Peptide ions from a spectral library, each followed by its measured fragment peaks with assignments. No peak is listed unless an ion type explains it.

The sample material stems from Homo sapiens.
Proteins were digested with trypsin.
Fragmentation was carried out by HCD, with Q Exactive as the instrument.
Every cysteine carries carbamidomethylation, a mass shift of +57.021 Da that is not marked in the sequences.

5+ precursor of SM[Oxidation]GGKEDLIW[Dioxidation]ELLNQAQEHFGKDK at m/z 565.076
101.071	10	immonium Q
102.055	20	immonium E
110.071	7	immonium H
129.102	26	y1-H2O+
130.086	11	y1-NH3+
147.113	18	y1+
200.102	6	internal-QA
201.123	16	internal-DL-CO
228.134	7	internal-LN
229.118	6	internal-DL
235.074	18	b2+
243.109	21	internal-NQ
262.140	19	y2+
314.146	7	internal-NQA
320.124	9	internal-W[Dioxidation]E-CO
332.160	6	internal-IW[Dioxidation]
348.119	41	internal-W[Dioxidation]E
417.687	8	b8++
447.255	20	y4+
461.202	13	internal-IW[Dioxidation]E
474.228	13	b9++
485.740	7	y8-H2O++
486.233	9	y8-NH3++
494.747	6	y8++
530.264	40	y9++
583.262	39	b10++
585.285	20	y10-H2O++
585.781	32	y10-NH3++
594.325	15	y5+
638.778	7	b11-H2O++
642.307	7	y11-H2O++
642.801	38	y11-NH3++
647.783	41	b11++
651.314	100	y11++
699.343	16	y12-NH3++
707.856	26	y12++
721.280	11	b7+
731.382	20	y6+
834.364	53	b8+
842.414	6	y7-H2O+
860.425	20	y7+
883.451	9	b9-CH4SO+
929.435	6	b9-H2O+
947.449	53	b9+
971.458	9	y8-NH3+
988.484	14	y8+
1059.521	28	y9+
1165.521	9	b10+
1294.560	19	b11+
Reliability: 0.90